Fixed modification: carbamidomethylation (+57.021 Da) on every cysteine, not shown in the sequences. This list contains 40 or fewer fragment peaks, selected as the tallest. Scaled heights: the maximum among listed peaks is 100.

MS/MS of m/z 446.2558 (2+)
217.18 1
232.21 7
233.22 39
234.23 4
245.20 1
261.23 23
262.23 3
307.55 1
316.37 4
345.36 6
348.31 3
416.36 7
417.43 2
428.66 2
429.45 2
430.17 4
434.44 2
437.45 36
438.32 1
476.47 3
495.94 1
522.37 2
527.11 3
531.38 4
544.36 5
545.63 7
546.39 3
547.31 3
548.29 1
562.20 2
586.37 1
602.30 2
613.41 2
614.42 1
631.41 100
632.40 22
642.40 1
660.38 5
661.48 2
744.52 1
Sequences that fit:
* FISQALGR - 99%
Formula: C40H66N12O11; Backbone bonds with an ion: 5 of 7; Observed mass: 890.497 Da
Peak labels:
232.21 → y2
233.22 → a2
261.23 → b2
316.37 → y6++
345.36 → y3
348.31 → b3
416.36 → y4
417.43 → y4 M+1
437.45 → parent-H2O++
544.36 → y5
547.31 → b5
548.29 → b5 M+1
631.41 → y6
632.40 → y6 M+1
660.38 → b6
661.48 → b6 M+1

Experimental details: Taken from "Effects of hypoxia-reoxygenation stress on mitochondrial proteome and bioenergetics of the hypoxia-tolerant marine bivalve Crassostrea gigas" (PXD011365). Sample origin: Magallana gigas. Recorded for this sample: material: gill mitochondria; extract: phosphoprotein-enriched mitochondrial proteins. Enzyme: trypsin. Expect fragment mass errors of up to 0.5 m/z.